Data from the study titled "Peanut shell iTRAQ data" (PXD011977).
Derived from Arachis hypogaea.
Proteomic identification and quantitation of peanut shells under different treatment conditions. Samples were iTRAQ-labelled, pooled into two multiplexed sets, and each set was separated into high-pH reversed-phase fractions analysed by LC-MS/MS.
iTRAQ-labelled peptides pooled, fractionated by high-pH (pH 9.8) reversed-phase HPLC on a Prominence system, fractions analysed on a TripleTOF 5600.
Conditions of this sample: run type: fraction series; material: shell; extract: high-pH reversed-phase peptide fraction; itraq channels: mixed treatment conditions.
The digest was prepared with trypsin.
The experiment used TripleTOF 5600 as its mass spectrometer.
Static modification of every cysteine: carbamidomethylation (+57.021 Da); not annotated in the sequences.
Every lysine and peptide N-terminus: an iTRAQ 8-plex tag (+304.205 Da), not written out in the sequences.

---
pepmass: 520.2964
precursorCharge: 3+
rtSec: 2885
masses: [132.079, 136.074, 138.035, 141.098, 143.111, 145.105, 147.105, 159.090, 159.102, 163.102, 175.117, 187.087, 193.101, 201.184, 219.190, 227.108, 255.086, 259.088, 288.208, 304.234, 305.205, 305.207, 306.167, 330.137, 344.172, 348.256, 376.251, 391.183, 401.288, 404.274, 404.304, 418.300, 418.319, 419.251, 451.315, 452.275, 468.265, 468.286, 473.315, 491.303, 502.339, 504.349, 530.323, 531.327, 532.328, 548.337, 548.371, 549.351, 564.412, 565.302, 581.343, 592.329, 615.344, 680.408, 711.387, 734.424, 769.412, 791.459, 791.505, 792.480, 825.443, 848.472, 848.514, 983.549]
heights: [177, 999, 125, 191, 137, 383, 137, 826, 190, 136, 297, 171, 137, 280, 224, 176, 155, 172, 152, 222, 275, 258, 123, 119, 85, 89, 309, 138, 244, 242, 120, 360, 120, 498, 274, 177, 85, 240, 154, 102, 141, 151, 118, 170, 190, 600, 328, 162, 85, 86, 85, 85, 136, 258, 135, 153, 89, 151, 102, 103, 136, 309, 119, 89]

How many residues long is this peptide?
A total of 11 residues.

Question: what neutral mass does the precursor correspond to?
That works out to 1557.867 Da: (m/z − 1.00728) × 3.

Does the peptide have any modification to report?
No reportable modification.

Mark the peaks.
175.12 = y1, 288.21 = y2, 401.29 = y3, 734.42 = y5, 791.46 = y6, 848.47 = y7, 404.27 = b1, 548.34 = b3, 711.39 = b4, 825.44 = b6, 531.33 = y4-NH3, 530.32 = b3-H2O, 136.07 = Imm-Y, 159.09 = Imm-W

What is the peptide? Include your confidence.
VSGYGGWFLLR
Certainty: 99%
Competing matches: n/a

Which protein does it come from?
phosphoglucomutase (alpha-D-glucose-1,6-bisphosphate-dependent) (Ahy_A09g041484, A0A445BCX8), residues 568 to 578; it is shared, with other genes numbering 1.

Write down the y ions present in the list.
y1, y2, y3, y5, y6 and y7.